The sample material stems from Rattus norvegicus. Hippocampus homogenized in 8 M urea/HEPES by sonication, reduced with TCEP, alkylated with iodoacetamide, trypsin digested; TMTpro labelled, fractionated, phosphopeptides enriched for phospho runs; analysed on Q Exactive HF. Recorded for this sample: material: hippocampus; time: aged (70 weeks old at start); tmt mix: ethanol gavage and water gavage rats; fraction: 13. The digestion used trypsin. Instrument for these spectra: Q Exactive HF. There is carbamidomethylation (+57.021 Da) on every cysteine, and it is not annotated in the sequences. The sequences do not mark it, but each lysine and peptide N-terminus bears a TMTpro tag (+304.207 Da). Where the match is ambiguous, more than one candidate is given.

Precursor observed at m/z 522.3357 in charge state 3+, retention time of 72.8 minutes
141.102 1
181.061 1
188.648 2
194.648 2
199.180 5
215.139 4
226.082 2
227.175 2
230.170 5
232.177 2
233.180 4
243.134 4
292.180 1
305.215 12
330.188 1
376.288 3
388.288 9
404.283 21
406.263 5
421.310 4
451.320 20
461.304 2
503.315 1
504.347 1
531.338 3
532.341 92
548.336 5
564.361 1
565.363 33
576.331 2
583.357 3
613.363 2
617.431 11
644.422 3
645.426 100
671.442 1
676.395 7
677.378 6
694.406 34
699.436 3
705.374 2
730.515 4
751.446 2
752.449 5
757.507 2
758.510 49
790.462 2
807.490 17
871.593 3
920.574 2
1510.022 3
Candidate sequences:
  VQILIENK (confidence 80%)
  VQILLENK (confidence 15%)
Leucine and isoleucine cannot be told apart here.
Assignments for the leading candidate:
- 199.180: int(IL-CO)
- 215.139: int(IE-CO)
- 227.175: int(IL)
- 243.134: int(IE)
- 305.215: whole tag
- 376.288: a_1
- 404.283: b_1
- 451.320: y_1
- 504.347: a_2
- 532.341: b_2
- 548.336: y_2-NH3
- 565.363: y_2
- 617.431: a_3
- 645.426: b_3
- 676.395: y_3-H2O
- 677.378: y_3-NH3
- 694.406: y_3
- 730.515: a_4
- 758.510: b_4
- 790.462: y_4-NH3
- 807.490: y_4
- 871.593: b_5
- 920.574: y_5